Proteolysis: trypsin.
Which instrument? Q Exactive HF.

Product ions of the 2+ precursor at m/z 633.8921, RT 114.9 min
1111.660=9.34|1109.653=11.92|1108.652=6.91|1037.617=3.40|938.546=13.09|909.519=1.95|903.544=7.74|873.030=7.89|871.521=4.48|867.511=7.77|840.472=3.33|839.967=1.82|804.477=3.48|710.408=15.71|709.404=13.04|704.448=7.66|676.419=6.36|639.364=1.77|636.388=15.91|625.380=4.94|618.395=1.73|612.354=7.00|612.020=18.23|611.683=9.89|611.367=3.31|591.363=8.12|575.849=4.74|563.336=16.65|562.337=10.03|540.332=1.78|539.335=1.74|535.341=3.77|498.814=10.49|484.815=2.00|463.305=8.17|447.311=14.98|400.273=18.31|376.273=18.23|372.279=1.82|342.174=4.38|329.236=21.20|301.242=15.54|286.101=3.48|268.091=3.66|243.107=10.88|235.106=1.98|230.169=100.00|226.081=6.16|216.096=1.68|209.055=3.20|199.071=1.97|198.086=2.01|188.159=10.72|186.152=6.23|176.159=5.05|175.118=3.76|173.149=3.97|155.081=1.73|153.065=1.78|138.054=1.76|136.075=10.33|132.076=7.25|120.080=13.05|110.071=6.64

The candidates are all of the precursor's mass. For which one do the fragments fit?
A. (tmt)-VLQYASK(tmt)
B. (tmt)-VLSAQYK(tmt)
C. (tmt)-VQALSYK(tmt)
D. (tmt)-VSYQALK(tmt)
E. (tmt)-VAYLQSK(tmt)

Choice E, (tmt)-VAYLQSK(tmt). A count of matched b and y ions gives 5 for A, 4 for B, 4 for C, 3 for D and 11 for E.

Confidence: almost certain
Identified fragments:
376.27  y1
463.31  y2
591.36  y3
704.45  y4
867.51  y5
938.55  y6
329.24  b1
400.27  b2
563.34  b3
676.42  b4
804.48  b5
301.24  a1
372.28  a2
535.34  a3
625.38  precursor-NH3(2+)
136.08  imm(Y)
230.17  whole tag